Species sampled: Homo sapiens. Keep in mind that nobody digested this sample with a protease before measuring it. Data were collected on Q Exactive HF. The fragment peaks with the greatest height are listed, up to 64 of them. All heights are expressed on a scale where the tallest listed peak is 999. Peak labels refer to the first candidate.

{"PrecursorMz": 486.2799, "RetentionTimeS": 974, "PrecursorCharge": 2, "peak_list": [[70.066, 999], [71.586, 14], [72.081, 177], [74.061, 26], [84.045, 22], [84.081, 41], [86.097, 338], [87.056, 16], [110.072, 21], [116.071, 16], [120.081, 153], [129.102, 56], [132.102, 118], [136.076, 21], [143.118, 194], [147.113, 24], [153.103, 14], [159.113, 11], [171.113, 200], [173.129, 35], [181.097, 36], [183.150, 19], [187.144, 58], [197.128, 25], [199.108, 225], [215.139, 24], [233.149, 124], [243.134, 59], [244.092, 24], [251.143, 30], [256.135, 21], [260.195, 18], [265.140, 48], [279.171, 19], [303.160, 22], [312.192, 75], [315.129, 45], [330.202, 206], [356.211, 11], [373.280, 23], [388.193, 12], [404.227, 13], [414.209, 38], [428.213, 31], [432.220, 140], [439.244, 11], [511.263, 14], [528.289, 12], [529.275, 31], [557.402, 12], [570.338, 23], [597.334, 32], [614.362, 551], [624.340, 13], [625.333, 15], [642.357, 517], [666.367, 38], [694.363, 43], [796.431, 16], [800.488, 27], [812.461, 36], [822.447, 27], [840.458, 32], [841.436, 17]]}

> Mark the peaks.
132.10: y1 +I
233.15: y2 +T
330.20: y3 +P
432.22: b4
529.28: b5 +P
265.14: b5 2+
642.36: b6 +L
840.46: b8 +PT
215.14: y2-H2O
312.19: y3-H2O
414.21: b4-H2O
511.26: b5-H2O
256.14: b5-H2O 2+
624.34: b6-H2O
625.33: b6-NH3
822.45: b8-H2O
404.23: a4
614.36: a6
812.46: a8
171.11: internal TP-CO
181.10: internal TP-H2O
199.11: internal TP
70.07: immonium P
74.06: immonium T
86.10: immonium L/I

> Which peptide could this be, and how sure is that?
RSSTPLPTI
Match confidence: 99%
Also possible: n/a

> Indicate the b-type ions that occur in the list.
b4, b5, b6 and b8.

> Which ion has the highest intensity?
The signal at m/z 70.066 is annotated immonium P: the immonium ion of proline.

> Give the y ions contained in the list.
y1, y2 and y3.